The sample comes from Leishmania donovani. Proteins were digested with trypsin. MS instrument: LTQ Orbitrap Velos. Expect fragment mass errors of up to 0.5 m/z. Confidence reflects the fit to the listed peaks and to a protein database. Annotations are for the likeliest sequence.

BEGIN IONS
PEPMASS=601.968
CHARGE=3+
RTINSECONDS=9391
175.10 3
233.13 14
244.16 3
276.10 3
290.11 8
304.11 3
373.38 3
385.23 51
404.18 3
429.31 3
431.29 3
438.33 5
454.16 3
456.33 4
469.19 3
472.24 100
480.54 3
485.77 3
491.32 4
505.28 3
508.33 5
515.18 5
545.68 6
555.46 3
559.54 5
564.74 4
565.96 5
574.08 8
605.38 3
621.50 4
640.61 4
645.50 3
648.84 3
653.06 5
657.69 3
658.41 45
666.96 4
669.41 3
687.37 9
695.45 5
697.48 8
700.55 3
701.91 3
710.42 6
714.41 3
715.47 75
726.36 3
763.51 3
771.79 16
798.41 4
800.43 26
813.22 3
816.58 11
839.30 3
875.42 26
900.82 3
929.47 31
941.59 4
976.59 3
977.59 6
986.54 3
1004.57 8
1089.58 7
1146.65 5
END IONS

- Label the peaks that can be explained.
  y1 +R 175.10 | y3 +PL 385.23 | y4 +S 472.24 | y5 +W 658.41 | y6 +G 715.47 | y7 +C[+57.0215] 875.42 | y7 2+ 438.33 | y8 +E 1004.57 | b6 687.37 | b7 +L 800.43 | b8 +E 929.47 | b9 +C[+57.0215] 1089.58 | b10 +G 1146.65 | b10 2+ 574.08 | b12 2+ +WS 710.42 | y6-H2O 697.48 | b6-H2O 669.41

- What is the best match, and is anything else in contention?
  * STHFTLLEC[+57.0215]GWSPLR [0.99]

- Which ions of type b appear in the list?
  b6, b7, b8, b9, b10 and b12.